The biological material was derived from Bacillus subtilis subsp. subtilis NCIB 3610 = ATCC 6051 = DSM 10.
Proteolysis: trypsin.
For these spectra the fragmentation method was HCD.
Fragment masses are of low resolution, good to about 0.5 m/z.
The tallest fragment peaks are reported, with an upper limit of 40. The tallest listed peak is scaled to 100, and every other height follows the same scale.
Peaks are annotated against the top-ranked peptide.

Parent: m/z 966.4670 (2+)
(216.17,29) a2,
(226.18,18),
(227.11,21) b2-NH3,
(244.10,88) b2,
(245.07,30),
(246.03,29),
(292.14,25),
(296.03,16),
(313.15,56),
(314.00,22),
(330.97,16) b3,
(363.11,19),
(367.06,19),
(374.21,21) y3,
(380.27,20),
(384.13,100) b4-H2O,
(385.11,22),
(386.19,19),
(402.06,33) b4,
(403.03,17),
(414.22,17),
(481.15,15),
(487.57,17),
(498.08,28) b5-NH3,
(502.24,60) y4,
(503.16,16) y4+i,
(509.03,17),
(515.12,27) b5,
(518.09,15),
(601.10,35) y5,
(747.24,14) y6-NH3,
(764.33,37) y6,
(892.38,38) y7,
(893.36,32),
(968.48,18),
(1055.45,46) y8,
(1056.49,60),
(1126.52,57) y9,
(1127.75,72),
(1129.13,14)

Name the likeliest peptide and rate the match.
NESALYQAYQYVQQAR
Confidence: firm

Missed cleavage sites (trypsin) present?
Zero.

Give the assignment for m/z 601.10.
m/z 601.10 corresponds to y5, i.e. the last 5 residues (VQQAR), charge 1+.